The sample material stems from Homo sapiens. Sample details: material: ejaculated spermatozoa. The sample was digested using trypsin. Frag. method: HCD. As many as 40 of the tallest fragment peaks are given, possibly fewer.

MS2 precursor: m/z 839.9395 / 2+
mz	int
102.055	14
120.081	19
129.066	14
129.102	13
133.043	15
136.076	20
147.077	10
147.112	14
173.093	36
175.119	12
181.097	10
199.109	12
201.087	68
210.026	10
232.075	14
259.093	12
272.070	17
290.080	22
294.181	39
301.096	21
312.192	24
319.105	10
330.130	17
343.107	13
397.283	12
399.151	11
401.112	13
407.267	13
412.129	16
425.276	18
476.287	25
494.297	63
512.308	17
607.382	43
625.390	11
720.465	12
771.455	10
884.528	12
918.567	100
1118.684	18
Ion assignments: {"Imm-E": 102.055, "Imm-F": 120.081, "y1-H2O": 129.102, "Imm-C(cam)": 133.043, "y1": 147.112, "a2": 173.093, "int(PT-H2O)": 181.097, "int(PT)": 199.109, "b2": 201.087, "int(C(cam)A)": 232.075, "int(EE)": 259.093, "int(EC(cam)-H2O)": 272.070, "int(EC(cam))": 290.080, "y2": 294.181, "int(C(cam)AS-H2O)": 301.096, "int(IPT)": 312.192, "int(C(cam)AS)": 319.105, "b3": 330.130, "y3": 407.267, "int(IPTL)": 425.276, "y4-H2O": 476.287, "y4": 494.297, "int(PTLLS)": 512.308, "y5": 607.382, "int(PTLLSL)": 625.390, "y6": 720.465, "y8": 918.567, "y10": 1118.684}
Putative peptide: AEEC(cam)ASIPTLLSLFK 0.99
Molecular formula: C75H123N17O24S
Share of listed intensity explained: 82%
Bonds covered: 10 of 14
Protein's organism: Homo sapiens
Measured neutral mass: 1677.864 Da
Order not fixed by the main ion series: A1-E2, C4-A5, S6-I7, P8-T9